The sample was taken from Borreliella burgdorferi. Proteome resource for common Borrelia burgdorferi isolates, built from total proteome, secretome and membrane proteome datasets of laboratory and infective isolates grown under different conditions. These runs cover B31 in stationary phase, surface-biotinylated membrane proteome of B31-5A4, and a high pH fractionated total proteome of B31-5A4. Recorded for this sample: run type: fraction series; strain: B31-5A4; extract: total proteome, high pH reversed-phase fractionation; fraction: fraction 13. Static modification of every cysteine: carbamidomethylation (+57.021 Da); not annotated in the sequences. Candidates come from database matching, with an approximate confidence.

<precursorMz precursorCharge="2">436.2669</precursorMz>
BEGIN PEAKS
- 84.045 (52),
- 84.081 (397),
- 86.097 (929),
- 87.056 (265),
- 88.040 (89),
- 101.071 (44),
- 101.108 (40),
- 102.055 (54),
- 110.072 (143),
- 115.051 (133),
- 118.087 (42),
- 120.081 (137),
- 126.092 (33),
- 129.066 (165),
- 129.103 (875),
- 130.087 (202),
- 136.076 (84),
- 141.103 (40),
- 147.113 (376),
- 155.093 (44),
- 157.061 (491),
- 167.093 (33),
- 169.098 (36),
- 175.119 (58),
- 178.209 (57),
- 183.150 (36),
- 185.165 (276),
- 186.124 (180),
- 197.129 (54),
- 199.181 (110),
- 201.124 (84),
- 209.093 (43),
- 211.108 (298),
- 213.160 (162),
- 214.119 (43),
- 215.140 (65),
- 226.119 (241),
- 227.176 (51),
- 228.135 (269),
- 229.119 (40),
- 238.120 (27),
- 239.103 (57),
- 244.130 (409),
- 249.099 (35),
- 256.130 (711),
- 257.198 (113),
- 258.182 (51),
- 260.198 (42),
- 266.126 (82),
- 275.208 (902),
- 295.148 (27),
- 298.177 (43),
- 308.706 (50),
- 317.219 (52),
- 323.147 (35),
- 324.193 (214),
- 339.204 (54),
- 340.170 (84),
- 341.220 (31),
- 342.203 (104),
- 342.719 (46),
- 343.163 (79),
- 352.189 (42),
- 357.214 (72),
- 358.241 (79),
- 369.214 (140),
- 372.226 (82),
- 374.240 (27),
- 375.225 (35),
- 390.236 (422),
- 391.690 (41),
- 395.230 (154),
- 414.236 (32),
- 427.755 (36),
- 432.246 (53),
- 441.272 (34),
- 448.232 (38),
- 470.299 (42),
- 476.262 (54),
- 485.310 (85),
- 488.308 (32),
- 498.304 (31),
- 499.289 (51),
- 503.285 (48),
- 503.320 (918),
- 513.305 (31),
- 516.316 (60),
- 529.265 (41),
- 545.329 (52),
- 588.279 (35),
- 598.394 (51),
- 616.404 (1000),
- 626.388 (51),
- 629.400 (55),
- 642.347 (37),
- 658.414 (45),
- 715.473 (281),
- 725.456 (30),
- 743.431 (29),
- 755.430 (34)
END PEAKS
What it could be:
* [+42.0106]-NVLIDKK - confident
Modified residues: acetylation on the N-terminus
Calculated mass: 870.5175 Da
Matched intensity: 73%
Observed mass: 870.519 Da
Order not fixed by the main ion series: none
Fragment ions: 84.08: Imm-K-NH3, 86.10: Imm-L/I, 87.06: Imm-N, 88.04: Imm-D, 101.11: Imm-K, 129.07: a1, 129.10: y1-H2O, 130.09: y1-NH3, 147.11: y1, 157.06: b1, 185.17: VL-CO internal, 199.18: LI-CO internal, 201.12: ID-CO internal, 213.16: VL internal, 227.18: LI internal, 228.14: a2, 229.12: ID internal, 238.12: b2-H2O, 239.10: b2-NH3, 244.13: DK internal, 256.13: b2, 257.20: y2-H2O, 258.18: y2-NH3, 275.21: y2, 308.71: y5(2+), 341.22: a3, 342.20: LID internal, 352.19: b3-NH3, 357.21: IDK internal, 358.24: y6(2+), 369.21: b3, 372.23: y3-H2O, 390.24: y3, 427.76: prec-NH3(2+), 441.27: VLID internal, 470.30: LIDK internal, 485.31: y4-H2O, 503.32: y4, 598.39: y5-H2O, 616.40: y5, 715.47: y6